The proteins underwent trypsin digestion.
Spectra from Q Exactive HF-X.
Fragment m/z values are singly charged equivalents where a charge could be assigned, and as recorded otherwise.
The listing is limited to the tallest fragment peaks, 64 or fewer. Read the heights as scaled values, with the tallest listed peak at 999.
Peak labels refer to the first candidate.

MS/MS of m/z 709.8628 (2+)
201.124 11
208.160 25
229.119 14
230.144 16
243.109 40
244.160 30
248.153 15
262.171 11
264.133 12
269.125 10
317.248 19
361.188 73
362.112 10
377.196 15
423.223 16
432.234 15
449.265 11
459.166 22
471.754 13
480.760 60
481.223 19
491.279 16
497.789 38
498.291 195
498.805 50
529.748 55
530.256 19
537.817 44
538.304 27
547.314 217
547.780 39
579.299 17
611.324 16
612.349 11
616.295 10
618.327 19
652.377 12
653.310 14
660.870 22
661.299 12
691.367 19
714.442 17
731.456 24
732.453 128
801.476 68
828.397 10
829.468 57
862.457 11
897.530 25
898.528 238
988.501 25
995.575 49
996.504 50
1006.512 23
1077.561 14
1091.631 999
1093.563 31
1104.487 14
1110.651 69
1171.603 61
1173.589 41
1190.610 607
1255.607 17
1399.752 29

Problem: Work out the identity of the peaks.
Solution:
201.12  a2
229.12  b2
362.11  int PPS(ph)
423.22  b4
459.17  int PPPS(ph)
498.29  y9-98^2
660.87  p-98^2
732.45  y6
801.48  y7-98
898.53  y8-98
995.58  y9-98
996.50  y8
1093.56  y9
1173.59  y10-17
1190.61  y10

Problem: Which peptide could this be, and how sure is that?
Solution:
#1 LDPPPS(ph)PHANR(+6)K(+4) | firm, 99%